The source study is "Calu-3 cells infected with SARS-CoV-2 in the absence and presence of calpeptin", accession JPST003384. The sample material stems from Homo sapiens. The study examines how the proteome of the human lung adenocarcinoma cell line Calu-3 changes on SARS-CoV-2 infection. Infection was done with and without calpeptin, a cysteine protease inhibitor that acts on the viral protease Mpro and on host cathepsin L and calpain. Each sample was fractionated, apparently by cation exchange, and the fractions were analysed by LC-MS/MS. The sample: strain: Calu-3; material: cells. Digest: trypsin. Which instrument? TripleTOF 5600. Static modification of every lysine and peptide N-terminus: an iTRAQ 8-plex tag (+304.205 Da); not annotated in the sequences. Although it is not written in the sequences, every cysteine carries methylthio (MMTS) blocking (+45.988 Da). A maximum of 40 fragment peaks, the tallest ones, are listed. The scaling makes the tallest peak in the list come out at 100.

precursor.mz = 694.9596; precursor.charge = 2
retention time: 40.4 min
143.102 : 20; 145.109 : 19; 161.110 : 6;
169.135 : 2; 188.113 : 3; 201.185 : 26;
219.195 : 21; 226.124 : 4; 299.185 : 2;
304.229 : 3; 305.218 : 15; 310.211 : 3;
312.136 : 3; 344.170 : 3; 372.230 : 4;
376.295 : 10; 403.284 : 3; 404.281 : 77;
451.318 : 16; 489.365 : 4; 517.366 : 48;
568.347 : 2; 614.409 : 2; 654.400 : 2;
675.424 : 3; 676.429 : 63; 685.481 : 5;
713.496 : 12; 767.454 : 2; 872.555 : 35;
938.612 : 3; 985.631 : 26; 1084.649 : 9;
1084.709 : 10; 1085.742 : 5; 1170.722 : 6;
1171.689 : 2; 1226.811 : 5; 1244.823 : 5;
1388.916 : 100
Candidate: VLPVPQK (strong)
PTMs: only the fixed ones; Calculated mass: 1387.9012 Da; Share of listed intensity explained: 66%; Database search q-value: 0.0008; Taxon: Bos taurus; Neutral mass: 1387.905 Da
Identified fragments:
451.318 → y(1)
676.429 → y(3)
872.555 → y(5)
985.631 → y(6)
404.281 → b(1)
517.366 → b(2)
614.409 → b(3)
713.496 → b(4)
938.612 → b(6)
489.365 → a(2)
1388.916 → precursor
310.211 → internal LPV